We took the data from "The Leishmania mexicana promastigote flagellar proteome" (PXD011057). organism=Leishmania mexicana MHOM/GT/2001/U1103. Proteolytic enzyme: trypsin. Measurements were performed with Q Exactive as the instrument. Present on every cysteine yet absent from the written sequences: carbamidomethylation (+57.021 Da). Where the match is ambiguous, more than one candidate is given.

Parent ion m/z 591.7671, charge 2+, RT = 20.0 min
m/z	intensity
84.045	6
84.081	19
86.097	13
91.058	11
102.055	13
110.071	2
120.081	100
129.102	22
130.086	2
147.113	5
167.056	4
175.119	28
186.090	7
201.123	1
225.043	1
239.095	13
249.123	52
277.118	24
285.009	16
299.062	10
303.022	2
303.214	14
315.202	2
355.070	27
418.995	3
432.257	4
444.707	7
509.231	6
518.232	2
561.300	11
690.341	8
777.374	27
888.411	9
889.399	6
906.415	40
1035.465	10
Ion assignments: 175.119 is y1 +R, 303.214 is y2 +K, 432.257 is y3 +E, 561.300 is y4 +E, 690.341 is y5 +E, 777.374 is y6 +S, 906.415 is y7 +E, 1035.465 is y8 +E, 518.232 is y8++, 277.118 is b2 +FE, 888.411 is y7-H2O, 444.707 is y7-H2O++, 509.231 is y8-H2O++, 249.123 is a2, 84.045 is imm(E-H2O), 84.081 is imm(K-NH3), 102.055 is imm(E), 120.081 is imm(F)
Proposed sequence: FEESEEEKR
Est. probability: 0.99
Close rivals: -
Calculated mass: 1181.5200 Da; Mass error: -0.3 ppm; Bond coverage: 8 of 8; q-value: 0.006; Protein's organism: Leishmania mexicana; Order not fixed by the main ion series: none